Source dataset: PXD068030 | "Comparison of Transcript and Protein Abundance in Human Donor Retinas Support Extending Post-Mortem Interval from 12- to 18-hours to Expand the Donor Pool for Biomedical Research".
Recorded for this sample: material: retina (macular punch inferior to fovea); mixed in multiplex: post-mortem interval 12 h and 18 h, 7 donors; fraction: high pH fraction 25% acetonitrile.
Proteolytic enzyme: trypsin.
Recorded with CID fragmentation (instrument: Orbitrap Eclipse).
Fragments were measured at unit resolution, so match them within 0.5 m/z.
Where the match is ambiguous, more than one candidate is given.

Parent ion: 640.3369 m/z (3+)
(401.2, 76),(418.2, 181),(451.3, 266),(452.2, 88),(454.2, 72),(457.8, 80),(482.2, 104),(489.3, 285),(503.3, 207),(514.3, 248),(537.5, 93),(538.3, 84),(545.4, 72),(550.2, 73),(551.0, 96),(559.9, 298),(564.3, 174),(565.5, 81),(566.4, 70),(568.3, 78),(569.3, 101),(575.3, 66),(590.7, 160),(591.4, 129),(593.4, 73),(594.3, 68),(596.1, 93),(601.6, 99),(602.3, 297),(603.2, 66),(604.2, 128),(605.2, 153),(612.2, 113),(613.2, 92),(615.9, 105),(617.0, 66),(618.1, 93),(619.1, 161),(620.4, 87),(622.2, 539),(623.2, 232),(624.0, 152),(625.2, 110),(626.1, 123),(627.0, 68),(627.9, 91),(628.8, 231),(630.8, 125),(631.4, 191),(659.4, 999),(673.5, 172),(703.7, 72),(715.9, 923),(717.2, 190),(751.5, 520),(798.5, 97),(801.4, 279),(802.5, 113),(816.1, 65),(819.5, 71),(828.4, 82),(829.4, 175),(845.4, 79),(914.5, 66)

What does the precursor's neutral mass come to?
(m/z − 1.00728) × 3 = 1917.989 Da.

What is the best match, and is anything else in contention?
{"[+304.2071]-DSPIQC[+57.0215]IQAIAENR": 0.99}

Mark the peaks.
y3	418.2
y8^2	457.8
y4	489.3
b7^2	559.9
y5	602.3
y5+i	603.2
b9^2	659.4
b10^2	715.9
b11^2	751.5
y7	801.4
y7+i	802.5
b12^2	816.1
b5-NH3	828.4
b5	845.4
y8	914.5

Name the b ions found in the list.
b5, b7, b9, b10, b11 and b12.

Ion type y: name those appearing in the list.
y3, y4, y5, y7 and y8.

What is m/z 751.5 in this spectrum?
The ion observed at m/z 751.5 is b11^2. It represents the first 11 residues (DSPIQCIQAIA), charge 2+.

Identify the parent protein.
Lactotransferrin (LTF, P02788), residues 59 to 72.